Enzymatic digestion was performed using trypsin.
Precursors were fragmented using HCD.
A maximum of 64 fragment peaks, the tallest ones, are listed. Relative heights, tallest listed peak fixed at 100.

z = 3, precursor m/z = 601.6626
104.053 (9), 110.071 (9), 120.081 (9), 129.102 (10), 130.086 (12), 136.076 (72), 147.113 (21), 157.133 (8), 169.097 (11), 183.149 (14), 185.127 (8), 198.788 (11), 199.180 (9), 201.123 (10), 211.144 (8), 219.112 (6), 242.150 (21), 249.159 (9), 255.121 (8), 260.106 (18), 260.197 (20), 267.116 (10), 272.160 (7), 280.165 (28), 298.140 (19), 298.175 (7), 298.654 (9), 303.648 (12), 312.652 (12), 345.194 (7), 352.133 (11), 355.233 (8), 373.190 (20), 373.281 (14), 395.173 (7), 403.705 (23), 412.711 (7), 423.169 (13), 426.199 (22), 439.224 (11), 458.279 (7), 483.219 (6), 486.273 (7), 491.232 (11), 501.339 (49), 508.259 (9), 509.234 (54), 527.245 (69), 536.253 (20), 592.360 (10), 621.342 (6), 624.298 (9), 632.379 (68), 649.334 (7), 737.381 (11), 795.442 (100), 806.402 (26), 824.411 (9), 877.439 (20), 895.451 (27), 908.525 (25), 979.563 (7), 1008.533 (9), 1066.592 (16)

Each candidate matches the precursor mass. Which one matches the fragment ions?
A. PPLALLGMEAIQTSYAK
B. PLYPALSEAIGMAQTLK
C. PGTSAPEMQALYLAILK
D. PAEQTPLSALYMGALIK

D fits best. The b and y ions that match come to 1 for A, 3 for B, 3 for C and 18 for D.

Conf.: near certain
Ion assignments: 795.442: y7, 136.076: imm Y, 527.245: b5, 632.379: y6, 509.234: b5-H2O, 501.339: y5, 280.165: internal PLS-H2O, 895.451: b9, 806.402: b8-H2O, 908.525: y8, 426.199: b4, 147.113: y1, 242.150: internal GAL, 373.190: internal MGAL, 260.197: y2, 877.439: b9-H2O, 298.140: b3, 260.106: internal MGA, 1066.592: y10, 373.281: y3, 183.149: internal PL-CO, 423.169: internal YMGA, 130.086: y1-NH3, 737.381: b7, 352.133: internal YMG, 169.097: b2, 129.102: y1-H2O, 201.123: internal LS, 1008.533: b10, 104.053: imm M, 624.298: b6, 824.411: b8, 185.127: internal AL, 355.233: internal GALI, 157.133: internal AL-CO, 211.144: internal PL, 272.160: internal LSA, 979.563: y9, 298.175: internal PLS